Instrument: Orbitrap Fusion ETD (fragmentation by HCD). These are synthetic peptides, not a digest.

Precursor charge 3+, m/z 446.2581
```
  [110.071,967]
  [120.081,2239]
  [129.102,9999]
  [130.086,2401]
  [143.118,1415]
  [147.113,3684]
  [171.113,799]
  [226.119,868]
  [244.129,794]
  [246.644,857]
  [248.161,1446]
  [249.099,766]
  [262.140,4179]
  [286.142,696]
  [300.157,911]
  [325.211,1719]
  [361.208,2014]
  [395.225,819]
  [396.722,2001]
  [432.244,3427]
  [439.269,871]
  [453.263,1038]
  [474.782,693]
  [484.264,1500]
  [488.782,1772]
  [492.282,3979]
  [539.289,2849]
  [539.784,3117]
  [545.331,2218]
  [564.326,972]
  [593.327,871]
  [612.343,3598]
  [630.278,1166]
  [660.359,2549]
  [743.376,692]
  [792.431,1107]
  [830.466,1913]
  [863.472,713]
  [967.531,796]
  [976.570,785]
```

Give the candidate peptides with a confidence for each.
LKQHGLDLAVDK (near certain)

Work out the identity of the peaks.
Imm-H: 110.071
y1-H2O: 129.102
y1-NH3: 130.086
int GL-CO: 143.118
y1: 147.113
int GL: 171.113
y2-H2O: 244.129
y2: 262.140
int GLD: 286.142
int DLA: 300.157
y3: 361.208
b7^2: 396.722
y4: 432.244
b8^2: 453.263
y9^2: 484.264
b9^2: 488.782
y10-H2O^2: 539.289
y10-NH3^2: 539.784
y5: 545.331
b5: 564.326
y11^2: 612.343
y6: 660.359
b7: 792.431
y8: 830.466
y9: 967.531
b9: 976.570